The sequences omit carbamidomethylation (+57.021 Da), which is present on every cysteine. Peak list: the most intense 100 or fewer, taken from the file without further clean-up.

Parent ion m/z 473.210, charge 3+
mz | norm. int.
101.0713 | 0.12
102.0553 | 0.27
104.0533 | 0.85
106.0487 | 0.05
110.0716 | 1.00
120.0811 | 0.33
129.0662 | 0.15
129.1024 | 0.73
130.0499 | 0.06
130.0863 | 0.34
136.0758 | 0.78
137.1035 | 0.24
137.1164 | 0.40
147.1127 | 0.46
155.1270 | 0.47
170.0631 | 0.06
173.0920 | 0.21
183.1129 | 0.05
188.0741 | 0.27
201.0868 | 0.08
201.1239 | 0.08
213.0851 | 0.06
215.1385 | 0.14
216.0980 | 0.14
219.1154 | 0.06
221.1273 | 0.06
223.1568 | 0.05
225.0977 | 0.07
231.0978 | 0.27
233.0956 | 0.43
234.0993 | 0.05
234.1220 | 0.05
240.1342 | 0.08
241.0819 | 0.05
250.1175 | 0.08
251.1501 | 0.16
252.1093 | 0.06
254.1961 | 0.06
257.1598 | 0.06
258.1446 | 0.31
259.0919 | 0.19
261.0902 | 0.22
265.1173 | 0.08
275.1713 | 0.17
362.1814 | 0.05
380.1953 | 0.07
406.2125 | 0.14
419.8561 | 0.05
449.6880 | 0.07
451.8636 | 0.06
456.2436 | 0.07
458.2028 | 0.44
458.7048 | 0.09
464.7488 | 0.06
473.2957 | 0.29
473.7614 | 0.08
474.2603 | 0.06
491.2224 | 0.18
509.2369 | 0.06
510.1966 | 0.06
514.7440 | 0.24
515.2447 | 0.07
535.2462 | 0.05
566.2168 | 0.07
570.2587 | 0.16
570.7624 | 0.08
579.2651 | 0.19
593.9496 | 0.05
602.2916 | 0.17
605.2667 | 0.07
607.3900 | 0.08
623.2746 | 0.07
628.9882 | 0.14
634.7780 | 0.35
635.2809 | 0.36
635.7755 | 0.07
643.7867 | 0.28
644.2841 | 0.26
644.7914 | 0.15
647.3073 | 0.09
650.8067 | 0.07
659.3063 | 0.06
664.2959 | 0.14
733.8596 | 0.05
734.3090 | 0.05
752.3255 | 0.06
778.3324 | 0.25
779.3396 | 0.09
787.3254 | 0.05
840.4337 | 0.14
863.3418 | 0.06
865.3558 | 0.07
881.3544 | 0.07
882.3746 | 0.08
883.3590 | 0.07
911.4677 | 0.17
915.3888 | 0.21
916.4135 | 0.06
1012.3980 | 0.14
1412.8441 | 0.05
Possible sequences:
- MEELHNQ[Deamidated]EMQK, high, 95%
- MEELHN[Deamidated]QEMQK, very low, 5%
Modifications: deamidation on Q7
Molecular formula: C57H92N16O22S2
Calculated monoisotopic mass: 1416.6014 Da
Backbone bonds with an ion: 10 of 10
Protein: Splicing factor, proline- and glutamine-rich (SFPQ, P23246)
Position in protein: 549-559
Peak assignments under the best match: {"101.0713": "imm(Q)", "102.0553": "imm(E)", "104.0533": "imm(M)", "110.0716": "imm(H)", "129.1024": "y1-H2O", "130.0863": "y1-NH3", "147.1127": "y1", "223.1568": "LH-CO internal", "231.0978": "EE-CO internal", "233.0956": "a2", "234.0993": "a2 isotope", "241.0819": "EE-H2O internal", "251.1501": "LH internal", "252.1093": "HN internal", "257.1598": "y2-H2O", "258.1446": "y2-NH3", "259.0919": "EE internal", "261.0902": "b2", "275.1713": "y2", "362.1814": "ELH-H2O internal", "380.1953": "ELH internal", "406.2125": "y3", "449.6880": "y7-NH3++", "458.2028": "y7++", "458.7048": "y7++ isotope", "509.2369": "EELH internal", "510.1966": "HNQ[Deamidated]E internal", "514.7440": "y8++", "515.2447": "y8++ isotope", "535.2462": "y4", "570.2587": "y9-H2O++", "570.7624": "y9-H2O++ isotope", "579.2651": "y9++", "634.7780": "y10-H2O++", "635.2809": "y10-NH3++", "643.7867": "y10++", "644.2841": "y10++ isotope", "644.7914": "y10++ 2nd isotope", "664.2959": "y5", "778.3324": "y6", "779.3396": "y6 isotope", "865.3558": "b7-H2O", "883.3590": "b7", "915.3888": "y7", "1012.3980": "b8"}

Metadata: This one is from Homo sapiens. Recorded for this sample: material: formalin-fixed paraffin-embedded tumor tissue; clinical group: diffuse large B-cell lymphoma; mixed: patient tumor and super-SILAC cell line standard; extract: tryptic peptides, strong anion exchange fractionation. Proteolysis was carried out with trypsin. Fragmentation used: HCD.